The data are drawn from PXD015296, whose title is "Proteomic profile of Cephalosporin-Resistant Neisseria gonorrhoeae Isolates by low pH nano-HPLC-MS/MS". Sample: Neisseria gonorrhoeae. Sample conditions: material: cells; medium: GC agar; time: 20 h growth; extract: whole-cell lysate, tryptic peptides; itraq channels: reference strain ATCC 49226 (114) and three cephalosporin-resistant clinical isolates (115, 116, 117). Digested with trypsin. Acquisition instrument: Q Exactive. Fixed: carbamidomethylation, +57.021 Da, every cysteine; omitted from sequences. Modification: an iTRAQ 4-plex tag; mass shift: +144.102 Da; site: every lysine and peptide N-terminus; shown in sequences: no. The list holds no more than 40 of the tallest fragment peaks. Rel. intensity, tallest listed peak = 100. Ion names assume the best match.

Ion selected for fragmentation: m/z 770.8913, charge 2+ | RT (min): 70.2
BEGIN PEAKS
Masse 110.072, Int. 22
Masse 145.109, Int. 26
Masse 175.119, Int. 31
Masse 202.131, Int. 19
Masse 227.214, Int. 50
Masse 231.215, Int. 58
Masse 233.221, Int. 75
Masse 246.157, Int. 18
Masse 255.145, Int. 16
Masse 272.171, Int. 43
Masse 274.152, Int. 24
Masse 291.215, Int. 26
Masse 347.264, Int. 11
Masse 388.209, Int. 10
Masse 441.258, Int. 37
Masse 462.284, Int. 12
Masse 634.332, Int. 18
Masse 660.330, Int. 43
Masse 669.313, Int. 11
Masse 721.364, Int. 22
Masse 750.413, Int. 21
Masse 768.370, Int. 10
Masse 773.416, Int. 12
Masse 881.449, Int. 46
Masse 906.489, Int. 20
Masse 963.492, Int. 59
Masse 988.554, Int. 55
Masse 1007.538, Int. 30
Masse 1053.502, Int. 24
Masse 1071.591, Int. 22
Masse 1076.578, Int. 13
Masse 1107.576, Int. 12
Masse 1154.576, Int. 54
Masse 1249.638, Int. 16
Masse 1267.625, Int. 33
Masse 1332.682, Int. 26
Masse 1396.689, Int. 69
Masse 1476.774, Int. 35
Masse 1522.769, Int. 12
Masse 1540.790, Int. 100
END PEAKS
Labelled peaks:
  881.449 y(7)
  660.330 b(5)
  272.171 y(2)
  1267.625 y(11)
  175.119 y(1)
  145.109 intact tag
  274.152 b(1)
  1053.502 y(9)
  246.157 a(1)
  255.145 y(2)-NH3
  1249.638 y(11)-H2O
  773.416 b(6)
  768.370 y(6)
ID: ELTGDIYFGEPR, very strong
Theoretical neutral mass: 1539.7691 Da
Precursor mass error: -0.7 ppm
Backbone bonds with an ion: 6 of 11
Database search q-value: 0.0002
Residues the ladder does not order: L2-T3, G4-D5, Y7-E10